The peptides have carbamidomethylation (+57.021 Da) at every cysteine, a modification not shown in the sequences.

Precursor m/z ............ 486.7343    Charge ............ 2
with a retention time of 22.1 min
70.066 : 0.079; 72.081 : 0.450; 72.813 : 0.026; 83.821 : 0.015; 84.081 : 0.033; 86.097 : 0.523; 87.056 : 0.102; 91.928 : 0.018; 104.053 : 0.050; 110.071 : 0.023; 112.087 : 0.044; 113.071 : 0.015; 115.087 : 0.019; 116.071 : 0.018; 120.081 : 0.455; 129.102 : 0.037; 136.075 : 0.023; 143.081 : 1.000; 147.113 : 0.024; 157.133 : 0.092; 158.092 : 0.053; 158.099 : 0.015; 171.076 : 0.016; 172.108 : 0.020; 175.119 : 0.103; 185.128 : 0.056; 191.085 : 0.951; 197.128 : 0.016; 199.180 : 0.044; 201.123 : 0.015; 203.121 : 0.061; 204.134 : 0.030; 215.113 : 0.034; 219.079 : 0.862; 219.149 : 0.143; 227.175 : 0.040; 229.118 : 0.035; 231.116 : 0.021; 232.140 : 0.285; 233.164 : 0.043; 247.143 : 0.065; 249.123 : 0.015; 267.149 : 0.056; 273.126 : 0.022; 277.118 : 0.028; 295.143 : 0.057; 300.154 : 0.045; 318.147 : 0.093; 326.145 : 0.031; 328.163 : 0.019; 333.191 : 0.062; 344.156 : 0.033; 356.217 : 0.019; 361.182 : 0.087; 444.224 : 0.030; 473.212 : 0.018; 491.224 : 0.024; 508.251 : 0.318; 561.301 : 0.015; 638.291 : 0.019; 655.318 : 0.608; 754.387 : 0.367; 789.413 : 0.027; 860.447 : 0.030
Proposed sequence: SMVFFEGR (confidence 99%)
PTMs: none
Protein match: Uroporphyrinogen decarboxylase (URO-D) domain-containing protein (TEPIRE1_0323, F4LTG1)
Position in protein: 299-306
Protein's organism: Tepidanaerobacter acetatoxydans
Neutral mass: 971.454 Da
Assigned peaks: 175.12 = y1, 232.14 = y2, 361.18 = y3, 508.25 = y4, 655.32 = y5, 328.16 = y5++, 754.39 = y6, 219.08 = b2, 318.15 = b3, 158.09 = y1-NH3, 215.11 = y2-NH3, 344.16 = y3-NH3, 491.22 = y4-NH3, 638.29 = y5-NH3, 191.09 = a2, 203.12 = int. MV-CO, 219.15 = int. VF-CO, 231.12 = int. MV, 247.14 = int. VF, 249.12 = int. FE-CO, 267.15 = int. FF-CO, 277.12 = int. FE, 295.14 = int. FF, 72.08 = V immonium, 104.05 = M immonium, 112.09 = R-NH3 immonium, 120.08 = F immonium

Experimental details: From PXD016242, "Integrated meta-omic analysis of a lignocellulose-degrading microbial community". Experimental condition: organism: SEM1b microbial consortium (Ruminiclostridium thermocellum, Coprothermobacter proteolyticus, Methanothermobacter thermautotrophicus and others); material: cells from culture; medium: spruce cellulose medium; time: 18 h. Cleaved with trypsin. Which instrument and fragmentation? Q Exactive and HCD.